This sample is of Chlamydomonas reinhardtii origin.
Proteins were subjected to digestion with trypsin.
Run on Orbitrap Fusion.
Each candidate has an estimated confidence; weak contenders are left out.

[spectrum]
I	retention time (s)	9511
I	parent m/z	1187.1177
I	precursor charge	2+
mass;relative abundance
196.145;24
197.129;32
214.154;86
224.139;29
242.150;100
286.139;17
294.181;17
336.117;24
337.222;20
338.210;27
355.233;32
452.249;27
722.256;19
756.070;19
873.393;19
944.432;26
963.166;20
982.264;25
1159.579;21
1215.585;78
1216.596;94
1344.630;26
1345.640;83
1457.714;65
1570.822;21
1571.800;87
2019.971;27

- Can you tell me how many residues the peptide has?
  Its length is 21 residues.

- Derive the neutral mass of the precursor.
  Applying (m/z − 1.00728) × 2 yields 2372.221 Da.

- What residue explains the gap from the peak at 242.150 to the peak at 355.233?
  The gap equals 113.083 and corresponds to leucine or isoleucine (L/I), which has a residue mass of 113.084.

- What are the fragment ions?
  294.181 is y2 +FK, 452.249 is y4 +SA, 873.393 is y7 +EYE, 944.432 is y8 +A, 1215.585 is y11 +GTL, 1344.630 is y12 +E, 1457.714 is y13 +L, 242.150 is b2 +QI, 355.233 is b3 +I, 224.139 is b2-H2O, 337.222 is b3-H2O, 338.210 is b3-NH3, 214.154 is a2, 286.139 is int. DGL, 336.117 is int. YDG, 1216.596 is y11 isotope

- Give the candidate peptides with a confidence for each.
  1. QIIYDGLLLEGTLAEYESAFK (confidence 0.99)

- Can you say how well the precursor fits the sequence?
  The deviation from the calculated m/z of 1187.1148 is +2.4 ppm.

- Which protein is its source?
  EF-Hand domain-containing thioredoxin (CHLREDRAFT_205510, A0ABF7PHG1), residues 82 to 102 (not unique: other genes encoding it, 1).